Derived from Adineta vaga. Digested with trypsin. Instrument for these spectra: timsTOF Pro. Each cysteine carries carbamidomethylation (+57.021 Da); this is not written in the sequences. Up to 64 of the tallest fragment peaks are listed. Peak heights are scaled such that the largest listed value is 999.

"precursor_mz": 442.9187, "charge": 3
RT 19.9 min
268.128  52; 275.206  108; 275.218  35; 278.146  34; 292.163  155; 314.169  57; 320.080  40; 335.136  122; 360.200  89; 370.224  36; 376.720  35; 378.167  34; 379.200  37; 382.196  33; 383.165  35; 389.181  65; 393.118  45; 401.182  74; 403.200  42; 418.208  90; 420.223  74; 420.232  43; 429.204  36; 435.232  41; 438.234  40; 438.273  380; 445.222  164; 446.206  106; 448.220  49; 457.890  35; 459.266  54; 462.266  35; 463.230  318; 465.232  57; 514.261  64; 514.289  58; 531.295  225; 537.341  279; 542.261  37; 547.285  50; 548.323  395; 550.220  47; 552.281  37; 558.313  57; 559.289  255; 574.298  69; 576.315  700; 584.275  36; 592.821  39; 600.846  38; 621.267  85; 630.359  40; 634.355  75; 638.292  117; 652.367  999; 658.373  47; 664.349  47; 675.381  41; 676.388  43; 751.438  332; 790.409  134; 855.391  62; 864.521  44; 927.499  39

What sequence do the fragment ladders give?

Neutral precursor mass: 1325.734 Da, from m/z 442.9187 at charge 3+.

y series, C-terminal end first, starting from the mass of water plus a proton (19.018):
y2 275.206: +256.188 = a gap consistent with K + K
y3 438.273: +163.067 = Y
y4 537.341: +99.068 = V
y5 652.367: +115.026 = D
y6 751.438: +99.071 = V
y7 864.521: +113.083 = L/I
Step from the last y ion to MH+: 462.22 = an unassigned stretch

b ladder, read from the N-terminal end, beginning with a proton (1.007):
b2 292.163: +291.156 = possibly K + Y
b4 463.230: +171.067 = possibly G + N
b5 576.315: +113.085 = L/I
b6 675.381: +99.066 = V
b7 790.409: +115.028 = D

From these steps alone: [291.156 Da][171.067 Da]LVDVY[256.188 Da]. I and L are not distinguished.

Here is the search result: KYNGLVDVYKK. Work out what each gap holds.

291.156 = KY (calculated 291.158)
171.067 = NG (calculated 171.064)
256.188 = KK (calculated 256.190)
The whole peptide comes to 1325.734 Da, against 1325.734 measured.

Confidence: secure
Identified fragments: 275.21: y2; 292.16: b2; 314.17: int. VDV; 335.14: int. YNG; 378.17: int. DVY; 389.18: b3-NH3; 435.23: a4; 438.27: y3; 445.22: b4-H2O; 446.21: b4-NH3; 448.22: int. YNGL; 463.23: b4; 537.34: y4; 548.32: a5; 559.29: b5-NH3; 576.32: b5; 634.36: y5-H2O; 652.37: y5; 675.38: b6; 751.44: y6; 790.41: b7; 864.52: y7